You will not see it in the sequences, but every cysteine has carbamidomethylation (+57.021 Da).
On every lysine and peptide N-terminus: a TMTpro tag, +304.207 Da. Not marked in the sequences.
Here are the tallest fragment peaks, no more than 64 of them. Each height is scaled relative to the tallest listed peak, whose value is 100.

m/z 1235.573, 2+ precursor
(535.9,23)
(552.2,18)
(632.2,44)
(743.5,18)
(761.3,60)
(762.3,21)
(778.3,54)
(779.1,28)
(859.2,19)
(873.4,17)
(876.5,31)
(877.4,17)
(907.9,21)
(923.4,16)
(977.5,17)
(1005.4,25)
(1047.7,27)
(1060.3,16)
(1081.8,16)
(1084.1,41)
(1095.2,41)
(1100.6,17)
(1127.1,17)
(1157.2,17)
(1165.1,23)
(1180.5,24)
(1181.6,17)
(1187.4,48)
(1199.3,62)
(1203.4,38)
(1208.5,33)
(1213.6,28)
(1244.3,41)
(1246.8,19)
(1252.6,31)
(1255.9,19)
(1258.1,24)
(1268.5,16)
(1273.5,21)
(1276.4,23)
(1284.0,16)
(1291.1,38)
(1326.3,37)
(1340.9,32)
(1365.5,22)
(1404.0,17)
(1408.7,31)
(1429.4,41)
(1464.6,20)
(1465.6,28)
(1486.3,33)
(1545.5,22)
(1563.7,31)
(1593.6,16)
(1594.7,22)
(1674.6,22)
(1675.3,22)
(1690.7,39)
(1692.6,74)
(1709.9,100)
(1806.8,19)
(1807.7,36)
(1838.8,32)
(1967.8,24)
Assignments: y5 at 632.2 | y6-H2O at 743.5 | y6 at 761.3 | y6 isotope at 762.3 | b4 at 778.3 | b4 isotope at 779.1 | y7-NH3 at 859.2 | y7 at 876.5 | y7 isotope at 877.4 | y8 at 1005.4 | b8 at 1180.5 | b8 isotope at 1181.6 | y10-NH3 at 1273.5 | b10 at 1465.6 | y13 at 1563.7 | b11 at 1594.7 | y14-H2O at 1674.6 | y14 at 1692.6 | b12 at 1709.9 | y15 at 1807.7 | b13 at 1838.8 | b14 at 1967.8
Possible peptides:
1. TEQDETGN[Deamidated]WVEDEEQTVR (strong, 90%)
PTMs: deamidation on N8 | Matched intensity: 40% | Measured neutral mass: 2469.131 Da

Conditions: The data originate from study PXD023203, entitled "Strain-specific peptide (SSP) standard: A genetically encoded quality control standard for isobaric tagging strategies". The sample derives from Mus musculus. Conditions of this sample: material: liver; mixed channels: liver from 8 mouse strains (129S1/SvImJ, A/J, C57BL/6J, CAST/EiJ, NOD/ShiLtJ, NZO/HlLtJ, PWK/PhJ, WSB/EiJ). Enzyme used for proteolysis: trypsin. Spectra from Orbitrap Eclipse, fragmentation method CID. Fragment m/z values are accurate only to about 0.5.